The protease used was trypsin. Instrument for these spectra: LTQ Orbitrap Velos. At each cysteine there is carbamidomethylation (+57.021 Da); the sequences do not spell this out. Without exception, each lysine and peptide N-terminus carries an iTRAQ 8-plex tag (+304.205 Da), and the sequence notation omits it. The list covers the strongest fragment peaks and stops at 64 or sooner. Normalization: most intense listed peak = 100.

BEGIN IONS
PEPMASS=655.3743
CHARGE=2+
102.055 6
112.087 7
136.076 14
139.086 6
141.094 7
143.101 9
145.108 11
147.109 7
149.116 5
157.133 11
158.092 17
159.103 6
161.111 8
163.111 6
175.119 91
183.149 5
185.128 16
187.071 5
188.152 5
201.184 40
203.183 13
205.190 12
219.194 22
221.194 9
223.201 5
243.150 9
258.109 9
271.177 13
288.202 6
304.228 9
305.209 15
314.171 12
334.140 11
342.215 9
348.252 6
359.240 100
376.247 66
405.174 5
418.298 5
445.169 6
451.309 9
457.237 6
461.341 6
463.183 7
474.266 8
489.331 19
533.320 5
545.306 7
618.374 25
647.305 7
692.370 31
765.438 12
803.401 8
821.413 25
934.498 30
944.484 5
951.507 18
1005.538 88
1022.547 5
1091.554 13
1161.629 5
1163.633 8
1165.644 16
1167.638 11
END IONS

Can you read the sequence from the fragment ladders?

Precursor record: m/z 655.3743 | charge 2+ | neutral mass 1308.734 Da.

y series | from C-terminus | start H2O + H+ (19.018):
y1 175.119: +156.101 = R
y2 288.202: +113.083 = L/I
y3 359.240: +71.038 = A
y4 474.266: +115.026 = D
y5 545.306: +71.040 = A
y6 692.370: +147.064 = F
y7 821.413: +129.043 = E
y8 934.498: +113.085 = L/I
From: last y ion; to: whole peptide (MH+); difference: 375.24 = A with the terminal +304.21

b series, reading in from the N-terminus, initial value a proton (1.007):
b1 376.247: +375.240 = A with the terminal +304.21
b2 489.331: +113.084 = L/I
b3 618.374: +129.043 = E
b4 765.438: +147.064 = F
b? 951.507: +186.069 = perhaps W, or A + D, or E + G (order unknown)
b? 1022.547: +71.040 = A
From the last b ion up to MH+ less water: 269.18 = perhaps L/I + R (order unknown)

The peptide assignment is AIEFADALR, for which the calculated mass is 1308.734 Da. Caveat: nothing in these steps tells L from I.

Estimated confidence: almost certain, 99%
Peak labels: 102.055: E immonium | 112.087: R-NH3 immonium | 157.133: int. AL-CO | 158.092: y1-NH3 | 175.119: y1 | 185.128: int. AL | 187.071: int. AD | 258.109: int. ADA | 271.177: y2-NH3 | 288.202: y2 | 334.140: int. FAD | 342.215: y3-NH3 | 348.252: a1 | 359.240: y3 | 376.247: b1 | 405.174: int. FADA | 457.237: y4-NH3 | 461.341: a2 | 463.183: int. EFAD | 474.266: y4 | 489.331: b2 | 545.306: y5 | 618.374: b3 | 692.370: y6 | 765.438: b4 | 803.401: y7-H2O | 821.413: y7 | 934.498: y8 | 951.507: b6 | 1022.547: b7